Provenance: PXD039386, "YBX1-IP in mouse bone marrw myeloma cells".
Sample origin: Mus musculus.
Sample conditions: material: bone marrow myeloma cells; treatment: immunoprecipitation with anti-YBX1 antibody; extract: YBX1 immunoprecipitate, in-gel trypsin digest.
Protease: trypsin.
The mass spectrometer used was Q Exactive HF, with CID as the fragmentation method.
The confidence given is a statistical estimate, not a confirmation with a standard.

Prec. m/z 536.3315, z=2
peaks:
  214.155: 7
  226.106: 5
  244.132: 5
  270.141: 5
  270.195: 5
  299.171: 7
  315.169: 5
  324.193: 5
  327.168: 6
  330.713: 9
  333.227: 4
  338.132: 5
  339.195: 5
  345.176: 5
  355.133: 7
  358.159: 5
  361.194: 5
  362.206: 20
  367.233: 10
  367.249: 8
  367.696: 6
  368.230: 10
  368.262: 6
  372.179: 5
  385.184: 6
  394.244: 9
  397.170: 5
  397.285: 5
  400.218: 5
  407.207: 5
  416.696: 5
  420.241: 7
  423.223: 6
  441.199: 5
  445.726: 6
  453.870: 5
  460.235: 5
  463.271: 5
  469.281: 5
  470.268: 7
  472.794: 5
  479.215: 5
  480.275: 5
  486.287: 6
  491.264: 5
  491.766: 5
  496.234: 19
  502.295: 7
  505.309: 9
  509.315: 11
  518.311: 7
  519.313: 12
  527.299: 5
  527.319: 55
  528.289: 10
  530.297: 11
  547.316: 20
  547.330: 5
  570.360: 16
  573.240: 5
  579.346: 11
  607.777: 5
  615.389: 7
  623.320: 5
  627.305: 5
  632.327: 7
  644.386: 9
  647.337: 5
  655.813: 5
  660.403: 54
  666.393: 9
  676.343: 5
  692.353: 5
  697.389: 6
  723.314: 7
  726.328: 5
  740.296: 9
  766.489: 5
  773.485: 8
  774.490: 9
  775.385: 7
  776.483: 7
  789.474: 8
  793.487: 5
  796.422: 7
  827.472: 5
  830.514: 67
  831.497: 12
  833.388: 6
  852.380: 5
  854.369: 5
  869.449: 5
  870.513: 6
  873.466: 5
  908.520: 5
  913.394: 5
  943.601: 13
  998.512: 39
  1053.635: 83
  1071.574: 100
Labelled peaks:
- y3 +TNK, 362.206
- y4 +K(+57.02), 547.316
- y5 +I, 660.403
- y6 +I, 773.485
- y7 +G, 830.514
- y8 +I, 943.601
- b3 +QIG, 299.171
- b8++, 463.271
- y2-NH3, 244.132
- y3-NH3, 345.176
- y4-NH3, 530.297
- b4-H2O, 394.244
- b7-H2O, 793.487
- b8-NH3, 908.520
- a2, 214.155
- precursor-H2O++, 527.319
Rank 1: QIGIIK(+57.02)TNK, probability 90%
Modifications: carbamidomethylation on K6
Theoretical neutral mass: 1070.6448 Da
Error: +3.4 ppm
Matched intensity: 28%
Backbone bonds with an ion: 7 of 8
Observed mass: 1070.648 Da
Order not fixed by the main ion series: T7-N8